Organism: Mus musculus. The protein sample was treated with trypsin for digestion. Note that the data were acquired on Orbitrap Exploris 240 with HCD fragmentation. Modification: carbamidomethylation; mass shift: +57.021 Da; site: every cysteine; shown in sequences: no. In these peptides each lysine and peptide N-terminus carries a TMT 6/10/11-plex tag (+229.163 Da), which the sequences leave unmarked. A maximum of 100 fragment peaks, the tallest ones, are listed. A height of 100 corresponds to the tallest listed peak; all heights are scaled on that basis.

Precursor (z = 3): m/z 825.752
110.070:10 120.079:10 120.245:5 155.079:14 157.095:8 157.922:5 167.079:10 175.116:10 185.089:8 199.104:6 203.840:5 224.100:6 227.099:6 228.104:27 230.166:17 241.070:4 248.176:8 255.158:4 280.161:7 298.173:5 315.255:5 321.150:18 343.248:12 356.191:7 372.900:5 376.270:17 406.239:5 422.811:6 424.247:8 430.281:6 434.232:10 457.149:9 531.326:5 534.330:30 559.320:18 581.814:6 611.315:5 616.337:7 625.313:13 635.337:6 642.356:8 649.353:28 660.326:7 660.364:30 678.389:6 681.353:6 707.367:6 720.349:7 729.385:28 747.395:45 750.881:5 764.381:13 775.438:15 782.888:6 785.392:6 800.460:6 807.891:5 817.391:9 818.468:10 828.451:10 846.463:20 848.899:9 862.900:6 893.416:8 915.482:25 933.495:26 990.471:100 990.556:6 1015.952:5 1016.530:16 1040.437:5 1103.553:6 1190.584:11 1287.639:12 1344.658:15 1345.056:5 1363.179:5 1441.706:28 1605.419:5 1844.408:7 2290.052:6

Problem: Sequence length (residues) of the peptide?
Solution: Its length is 21 residues.

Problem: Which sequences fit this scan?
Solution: ISETSVSTPGPSLPEDDVFLR
Assignment confidence: 99%

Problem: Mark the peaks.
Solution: y1 = 175.116 | y4 = 534.330 | y5 = 649.353 | y6 = 764.381 | y7 = 893.416 | y8 = 990.471 | y9 = 1103.553 | y10 = 1190.584 | y11 = 1287.639 | y12 = 1344.658 | y13 = 1441.706 | b1 = 343.248 | b2 = 430.281 | b3 = 559.320 | b4 = 660.364 | b5 = 747.395 | b6 = 846.463 | b7 = 933.495 | b4-H2O = 642.356 | b5-H2O = 729.385 | b6-H2O = 828.451 | b7-H2O = 915.482 | b8-H2O = 1016.530 | a1 = 315.255 | a3 = 531.326 | a6 = 818.468 | PG internal = 155.079 | PS-CO internal = 157.095 | PS-H2O internal = 167.079 | PS internal = 185.089 | TP internal = 199.104 | PE internal = 227.099 | PSL-H2O internal = 280.161 | PSL internal = 298.173 | PEDD internal = 457.149 | Imm-F = 120.079 | intact tag = 230.166

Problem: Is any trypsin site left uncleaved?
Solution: No.

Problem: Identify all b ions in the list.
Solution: b1, b2, b3, b4, b5, b6 and b7.

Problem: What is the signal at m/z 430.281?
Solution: The peak at m/z 430.281 is assigned to b2, which represents the first 2 residues (IS), charge 1+.

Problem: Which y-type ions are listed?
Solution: y1, y4, y5, y6, y7, y8, y9, y10, y11, y12 and y13.